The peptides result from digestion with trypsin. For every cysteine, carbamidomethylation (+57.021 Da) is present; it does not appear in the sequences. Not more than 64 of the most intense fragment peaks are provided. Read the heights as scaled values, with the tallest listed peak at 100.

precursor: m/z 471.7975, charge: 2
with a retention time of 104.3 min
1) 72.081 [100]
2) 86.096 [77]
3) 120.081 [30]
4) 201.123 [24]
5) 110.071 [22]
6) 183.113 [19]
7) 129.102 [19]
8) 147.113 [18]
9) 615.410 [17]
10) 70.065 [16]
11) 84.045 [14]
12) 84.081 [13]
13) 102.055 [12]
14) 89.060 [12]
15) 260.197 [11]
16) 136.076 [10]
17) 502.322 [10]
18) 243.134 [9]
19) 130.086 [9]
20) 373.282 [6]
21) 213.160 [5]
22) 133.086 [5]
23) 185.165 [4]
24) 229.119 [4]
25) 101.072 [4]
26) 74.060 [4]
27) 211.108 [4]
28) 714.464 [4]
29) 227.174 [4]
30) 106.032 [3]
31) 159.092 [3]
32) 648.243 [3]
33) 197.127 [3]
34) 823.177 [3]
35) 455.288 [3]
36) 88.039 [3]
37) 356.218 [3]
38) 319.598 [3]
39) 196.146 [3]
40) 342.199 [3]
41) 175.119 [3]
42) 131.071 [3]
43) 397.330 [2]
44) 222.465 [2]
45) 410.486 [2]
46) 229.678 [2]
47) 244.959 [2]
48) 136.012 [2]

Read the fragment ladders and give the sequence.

The precursor ion (m/z 471.7975, charge 2+) has a neutral mass of 941.580 Da.

For the y series, read from the C-terminus and start from water plus a proton (19.018):
y1 147.113: +128.095 = K
y2 260.197: +113.084 = L/I
y3 373.282: +113.085 = L/I
y4 502.322: +129.040 = E
y5 615.410: +113.088 = L/I
Remaining mass between the last y ion and MH+: 327.18 = a stretch that the mass alone does not identify

Sequence with mass gaps: [gap 327.18]LELLK. L = Leu or Ile.

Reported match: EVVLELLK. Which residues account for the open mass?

327.18: EVV, 327.179 by calculation
Whole peptide: calculated 941.580 Da, measured 941.580.

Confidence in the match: 0.99
Identified fragments: 72.081 = imm V, 86.096 = imm L/I, 201.123 = a(2), 129.102 = y(1)-H2O, 147.113 = y(1), 615.410 = y(5), 84.045 = imm E-H2O, 84.081 = imm K-NH3, 102.055 = a(1), 260.197 = y(2), 502.322 = y(4), 243.134 = internal-LE, 130.086 = y(1)-NH3, 373.282 = y(3), 213.160 = internal-VL, 185.165 = internal-VL-CO, 229.119 = b(2), 211.108 = b(2)-H2O, 227.174 = internal-LL, 455.288 = internal-VLEL, 356.218 = internal-LEL